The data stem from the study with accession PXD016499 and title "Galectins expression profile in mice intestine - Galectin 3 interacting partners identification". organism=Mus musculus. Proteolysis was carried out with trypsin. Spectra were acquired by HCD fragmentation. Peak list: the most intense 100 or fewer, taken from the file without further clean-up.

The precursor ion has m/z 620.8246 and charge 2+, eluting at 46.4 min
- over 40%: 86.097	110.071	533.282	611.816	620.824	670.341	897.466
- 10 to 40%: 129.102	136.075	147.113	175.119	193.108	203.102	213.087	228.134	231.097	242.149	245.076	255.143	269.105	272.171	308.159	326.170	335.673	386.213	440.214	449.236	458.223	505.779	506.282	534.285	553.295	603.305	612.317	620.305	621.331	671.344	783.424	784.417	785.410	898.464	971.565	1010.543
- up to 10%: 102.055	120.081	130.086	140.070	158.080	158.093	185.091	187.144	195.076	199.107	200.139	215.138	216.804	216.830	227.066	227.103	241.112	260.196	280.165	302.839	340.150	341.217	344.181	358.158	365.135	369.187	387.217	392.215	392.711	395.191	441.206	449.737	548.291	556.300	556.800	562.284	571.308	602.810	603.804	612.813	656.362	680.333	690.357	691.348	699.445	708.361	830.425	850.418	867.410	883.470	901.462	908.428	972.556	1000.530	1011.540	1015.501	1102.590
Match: ETLNLHFNPR
Conf.: 99%
Modifications: none
Theoretical neutral mass: 1239.6360 Da
Intensity explained: 70%
Cleavages seen: 9 of 9
From protein: Galectin-2 (Lgals2, Q9CQW5)
Position in protein: 40-49
Observed mass: 1239.635 Da
Residues whose order the peaks leave open: none
Ion assignments:
mz,ion
175.119,y1
272.171,y2
386.213,y3
533.282,y4
670.341,y5
335.673,y5^2
783.424,y6
392.215,y6^2
897.466,y7
449.236,y7^2
1010.543,y8
505.779,y8^2
556.300,y9^2
231.097,b2
344.181,b3
458.223,b4
571.308,b5
708.361,b6
158.093,y1-NH3
255.143,y2-NH3
369.187,y3-NH3
213.087,b2-H2O
326.170,b3-H2O
440.214,b4-H2O
553.295,b5-H2O
690.357,b6-H2O
102.055,a1
203.102,a2
611.816,precursor-H2O^2
620.824,precursor^2
187.144,internal TL-CO
200.139,internal LN-CO
215.138,internal TL
228.134,internal LN
341.217,internal LNL
86.097,Imm-L/I
110.071,Imm-H
120.081,Imm-F
387.217,y3+i
449.737,y7^2+i
506.282,y8^2+i
534.285,y4+i
556.800,y9^2+i
612.317,precursor-H2O^2+i
612.813,precursor-H2O^2+2i
621.331,precursor^2+i
671.344,y5+i
898.464,y7+i
1011.540,y8+i